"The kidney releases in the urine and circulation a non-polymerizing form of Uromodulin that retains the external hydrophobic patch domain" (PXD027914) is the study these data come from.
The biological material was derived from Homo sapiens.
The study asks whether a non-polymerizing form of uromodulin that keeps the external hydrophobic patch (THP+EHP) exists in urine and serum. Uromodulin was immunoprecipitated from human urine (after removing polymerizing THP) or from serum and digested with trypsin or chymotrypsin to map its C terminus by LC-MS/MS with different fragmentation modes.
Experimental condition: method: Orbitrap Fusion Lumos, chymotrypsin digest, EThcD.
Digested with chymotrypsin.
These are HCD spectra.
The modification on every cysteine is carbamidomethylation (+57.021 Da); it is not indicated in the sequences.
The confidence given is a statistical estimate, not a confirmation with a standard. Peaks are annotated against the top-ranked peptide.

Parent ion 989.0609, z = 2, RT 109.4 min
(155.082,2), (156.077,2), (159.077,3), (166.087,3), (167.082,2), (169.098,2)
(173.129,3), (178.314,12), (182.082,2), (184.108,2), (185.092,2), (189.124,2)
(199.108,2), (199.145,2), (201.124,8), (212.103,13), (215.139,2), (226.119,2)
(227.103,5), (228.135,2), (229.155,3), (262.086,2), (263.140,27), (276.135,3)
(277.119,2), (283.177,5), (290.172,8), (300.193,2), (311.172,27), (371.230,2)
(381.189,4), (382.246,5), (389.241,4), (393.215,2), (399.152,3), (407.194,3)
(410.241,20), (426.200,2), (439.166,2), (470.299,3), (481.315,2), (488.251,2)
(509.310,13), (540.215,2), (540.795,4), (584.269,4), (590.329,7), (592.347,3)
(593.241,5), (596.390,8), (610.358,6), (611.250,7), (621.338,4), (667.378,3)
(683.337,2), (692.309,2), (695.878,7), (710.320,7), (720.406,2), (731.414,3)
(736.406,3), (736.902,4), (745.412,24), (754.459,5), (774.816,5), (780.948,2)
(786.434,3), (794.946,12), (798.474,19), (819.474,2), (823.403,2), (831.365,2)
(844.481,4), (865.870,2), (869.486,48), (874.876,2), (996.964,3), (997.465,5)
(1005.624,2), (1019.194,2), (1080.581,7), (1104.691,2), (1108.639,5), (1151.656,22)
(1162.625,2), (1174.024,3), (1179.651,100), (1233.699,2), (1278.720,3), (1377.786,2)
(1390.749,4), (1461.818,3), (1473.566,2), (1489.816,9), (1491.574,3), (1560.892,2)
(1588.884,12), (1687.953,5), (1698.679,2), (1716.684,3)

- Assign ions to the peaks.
  189.124: y2 +GL, 290.172: y3 +T, 389.241: y4 +V, 798.474: y8, 1108.639: y11 +PNV, 596.390: b6, 754.459: b8 +SA, 869.486: b9 +D, 1080.581: b11 +PN, 540.795: b11²⁺, 1179.651: b12 +V, 590.329: b12²⁺, 1390.749: b14 +PN, 695.878: b14²⁺, 1489.816: b15 +V, 745.412: b15²⁺, 1588.884: b16 +V, 794.946: b16²⁺, 1687.953: b17 +V, 844.481: b17²⁺, 371.230: y4-H2O, 470.299: y5-H2O, 1162.625: b12-NH3, 736.406: b15-H2O²⁺, 736.902: b15-NH3²⁺, 786.434: b16-NH3²⁺, 1151.656: a12, 1461.818: a15, 1560.892: a16, 159.077: int SA, 173.129: int VT-CO, 184.108: int PN-CO, 199.145: int VV, 201.124: int VT, 212.103: int PN, 300.193: int VVT, 311.172: int PNV, 410.241: int VPNV, 426.200: int DPNV, 509.310: int PNVVV, 610.358: int PNVVVT, 621.338: int PNVPNV

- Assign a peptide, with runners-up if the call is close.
  LGRVAVSADPNVPNVVVTGL (prob. 0.99)

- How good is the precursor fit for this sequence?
  Calculation gives m/z 989.0600, hence an error of +0.9 ppm.

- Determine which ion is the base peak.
  That peak, m/z 1179.651, is b12: the first 12 residues (LGRVAVSADPNV), charge 1+.

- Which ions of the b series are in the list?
  b6, b8, b9, b11, b12, b14, b15, b16 and b17.